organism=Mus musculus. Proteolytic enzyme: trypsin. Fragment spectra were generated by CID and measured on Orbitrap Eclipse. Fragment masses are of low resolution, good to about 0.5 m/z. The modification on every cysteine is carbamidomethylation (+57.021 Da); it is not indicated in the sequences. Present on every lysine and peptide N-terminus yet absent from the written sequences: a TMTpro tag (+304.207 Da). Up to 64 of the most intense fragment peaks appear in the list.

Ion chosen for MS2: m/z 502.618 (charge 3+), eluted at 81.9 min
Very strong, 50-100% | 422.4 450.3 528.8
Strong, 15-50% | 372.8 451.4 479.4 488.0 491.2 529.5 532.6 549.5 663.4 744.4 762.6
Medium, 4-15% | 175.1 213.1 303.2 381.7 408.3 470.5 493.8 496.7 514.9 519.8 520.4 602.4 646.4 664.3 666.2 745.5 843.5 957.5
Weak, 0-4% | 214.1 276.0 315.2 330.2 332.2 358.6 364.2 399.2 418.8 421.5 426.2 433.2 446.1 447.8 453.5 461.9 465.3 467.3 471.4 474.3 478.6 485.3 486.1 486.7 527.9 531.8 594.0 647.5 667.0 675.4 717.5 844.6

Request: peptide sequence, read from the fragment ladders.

In neutral form, the 3+ precursor at m/z 502.618 has a mass of 1504.832 Da.

The y-ion series, read from the C-terminus, with a start of 19.018 (water plus a proton):
y1 175.1: +156.1 = R
y2 303.2: +128.1 = Q
y3 450.3: +147.1 = F
y4 549.5: +99.2 = V
y5 663.4: +113.9 = N
y6 762.6: +99.2 = V
MH+ exceeds the last y ion by 743.2, corresponding to a gap, not read here

b series from the N-terminal end, starting value H+ (1.007):
b2 532.6: +531.6 = tentatively A + R, or L/I + N, or Q + V, after taking off the terminal +304.21, order unknown
b4 744.4: +211.8 = tentatively D + P, or L/I + V, order unknown
b5 843.5: +99.1 = V
b6 957.5: +114.0 = N

Sequence with mass gaps: [531.6 Da][211.8 Da]VNVFQR.

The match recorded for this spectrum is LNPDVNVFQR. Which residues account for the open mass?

531.6 Da is (tmtpro)-LN, whose residues add up to 531.334.
211.8 Da is PD, whose residues add up to 212.080.
The peptide's calculated mass is 1504.832 Da.

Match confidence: almost certain
Peak annotations: y1 175.1, y2 303.2, y5^2+ 332.2, b4^2+ or y6-H2O^2+ 372.8, y6^2+ 381.7, b5^2+ 422.4, y3-NH3 433.2, y3 450.3, y3 M+1 451.4, b6-H2O^2+ 470.5, b6^2+ 479.4, y8^2+ 488.0, parent-H2O^3+ 496.7, b7^2+ 528.8, b2 532.6, y4 549.5, b8^2+ 602.4, y5-NH3 646.4, y5-NH3 M+1 647.5, y5 663.4, y5 M+1 664.3, b4 744.4, b4 M+1 745.5, y6 762.6, b5 843.5, b5 M+1 844.6, b6 957.5